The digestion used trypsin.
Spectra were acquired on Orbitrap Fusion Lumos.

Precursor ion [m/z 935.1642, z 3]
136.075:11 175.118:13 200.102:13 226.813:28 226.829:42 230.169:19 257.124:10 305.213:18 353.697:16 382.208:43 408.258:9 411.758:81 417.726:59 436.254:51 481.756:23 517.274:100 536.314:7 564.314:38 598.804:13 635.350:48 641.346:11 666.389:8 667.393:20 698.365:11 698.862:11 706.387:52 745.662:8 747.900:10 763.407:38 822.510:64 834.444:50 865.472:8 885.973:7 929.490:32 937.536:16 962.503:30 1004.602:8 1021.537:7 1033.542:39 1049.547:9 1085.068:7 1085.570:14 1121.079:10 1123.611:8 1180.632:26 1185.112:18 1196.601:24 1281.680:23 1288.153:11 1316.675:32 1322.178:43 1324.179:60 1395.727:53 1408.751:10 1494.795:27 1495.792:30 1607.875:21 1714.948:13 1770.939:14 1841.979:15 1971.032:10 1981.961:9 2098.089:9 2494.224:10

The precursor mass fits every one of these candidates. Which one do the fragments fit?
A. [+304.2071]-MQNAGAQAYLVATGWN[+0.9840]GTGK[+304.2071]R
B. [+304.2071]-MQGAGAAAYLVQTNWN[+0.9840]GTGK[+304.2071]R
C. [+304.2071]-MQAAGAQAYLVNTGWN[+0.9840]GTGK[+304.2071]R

Option C: [+304.2071]-MQAAGAQAYLVNTGWN[+0.9840]GTGK[+304.2071]R.

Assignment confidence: 99%
Annotated peaks: 175.118 y1+ | 822.510 y5+ | 411.758 y5++ | 937.536 y6+ | 1123.611 y7+ | 1180.632 y8+ | 1281.680 y9+ | 641.346 y9++ | 1395.727 y10+ | 698.365 y10++ | 1494.795 y11+ | 747.900 y11++ | 1607.875 y12+ | 1770.939 y13+ | 885.973 y13++ | 1841.979 y14+ | 2098.089 y17+ | 1049.547 y17++ | 1085.068 y18++ | 436.254 b1+ | 564.314 b2+ | 635.350 b3+ | 706.387 b4+ | 763.407 b5+ | 834.444 b6+ | 962.503 b7+ | 1033.542 b8+ | 1196.601 b9+ | 1408.751 b11+ | 1981.961 b16+ | 408.258 a1+ | 536.314 a2+ | 929.490 precursor-NH3+++ | 200.102 int(QA) | 257.124 int(GAQ) | 136.075 Imm-Y | 305.213 intact tag | 698.862 y10++ isotope | 1085.570 y18++ isotope | 1495.792 y11+ isotope